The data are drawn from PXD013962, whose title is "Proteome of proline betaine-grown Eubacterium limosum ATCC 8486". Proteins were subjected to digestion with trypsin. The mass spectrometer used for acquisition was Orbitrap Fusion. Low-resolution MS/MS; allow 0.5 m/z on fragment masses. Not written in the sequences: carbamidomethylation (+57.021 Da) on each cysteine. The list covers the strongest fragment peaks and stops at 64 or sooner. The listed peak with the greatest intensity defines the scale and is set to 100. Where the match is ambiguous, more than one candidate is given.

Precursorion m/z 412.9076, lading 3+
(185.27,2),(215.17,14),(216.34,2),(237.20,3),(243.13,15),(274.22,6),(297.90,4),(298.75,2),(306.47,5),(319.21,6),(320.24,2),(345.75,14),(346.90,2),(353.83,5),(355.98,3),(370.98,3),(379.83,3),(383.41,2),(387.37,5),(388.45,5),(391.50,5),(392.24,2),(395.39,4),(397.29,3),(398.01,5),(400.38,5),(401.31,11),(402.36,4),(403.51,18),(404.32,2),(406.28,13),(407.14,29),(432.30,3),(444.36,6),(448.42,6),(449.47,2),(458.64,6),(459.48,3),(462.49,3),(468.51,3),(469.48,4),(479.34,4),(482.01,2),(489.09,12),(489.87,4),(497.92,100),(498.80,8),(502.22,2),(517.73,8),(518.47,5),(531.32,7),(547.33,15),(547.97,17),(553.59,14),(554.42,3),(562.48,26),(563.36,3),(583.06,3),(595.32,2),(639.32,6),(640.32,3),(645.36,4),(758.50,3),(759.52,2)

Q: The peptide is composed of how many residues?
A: The peptide is 11 residues long.

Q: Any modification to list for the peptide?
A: No.

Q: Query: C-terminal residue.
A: The residue is arginine (R).

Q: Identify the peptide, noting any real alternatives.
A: LEVHINSGIVR
ID confidence: almost certain

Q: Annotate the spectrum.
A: 215.17 -> a2; 243.13 -> b2; 274.22 -> y2; 387.37 -> y3; 407.14 -> parent-H2O(3+); 444.36 -> y4; 479.34 -> b4; 497.92 -> y9(2+); 531.32 -> y5; 553.59 -> y10-H2O(2+); 562.48 -> y10(2+); 645.36 -> y6; 758.50 -> y7; 759.52 -> y7 iso1

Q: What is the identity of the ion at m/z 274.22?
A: The peak at m/z 274.22 is assigned to y2, which represents the last 2 residues (VR), charge 1+.

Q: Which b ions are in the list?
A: b2 and b4.